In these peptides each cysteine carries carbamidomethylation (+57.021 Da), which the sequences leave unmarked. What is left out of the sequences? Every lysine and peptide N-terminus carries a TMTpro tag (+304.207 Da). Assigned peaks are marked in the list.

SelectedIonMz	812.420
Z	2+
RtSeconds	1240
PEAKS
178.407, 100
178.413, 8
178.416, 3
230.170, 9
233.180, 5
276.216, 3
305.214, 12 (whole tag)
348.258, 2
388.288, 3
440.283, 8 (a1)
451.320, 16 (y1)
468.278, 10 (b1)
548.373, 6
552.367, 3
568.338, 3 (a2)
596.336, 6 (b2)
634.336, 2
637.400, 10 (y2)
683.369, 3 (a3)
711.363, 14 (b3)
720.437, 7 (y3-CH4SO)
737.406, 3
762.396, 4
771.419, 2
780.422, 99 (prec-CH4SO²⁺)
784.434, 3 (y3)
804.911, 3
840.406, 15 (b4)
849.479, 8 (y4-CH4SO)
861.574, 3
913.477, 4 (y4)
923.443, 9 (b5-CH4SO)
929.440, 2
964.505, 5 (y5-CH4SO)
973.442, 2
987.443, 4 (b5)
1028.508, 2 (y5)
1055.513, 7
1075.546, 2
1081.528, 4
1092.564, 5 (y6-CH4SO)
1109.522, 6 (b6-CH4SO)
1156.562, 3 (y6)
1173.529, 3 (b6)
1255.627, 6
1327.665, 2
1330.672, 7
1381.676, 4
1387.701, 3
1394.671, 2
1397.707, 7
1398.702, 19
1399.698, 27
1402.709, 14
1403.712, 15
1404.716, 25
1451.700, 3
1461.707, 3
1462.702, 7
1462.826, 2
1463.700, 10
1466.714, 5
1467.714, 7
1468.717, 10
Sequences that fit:
1. YQDEM(+15.99)WK - high, 99%
Molecular formula: C61[13C]14H112N12[15N]4O21S; Matched intensity: 42%; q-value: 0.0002; Species: Homo sapiens

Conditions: Species sampled: Homo sapiens. Digestion protease: trypsin. Spectra were acquired by HCD fragmentation; the instrument was Orbitrap Fusion Lumos.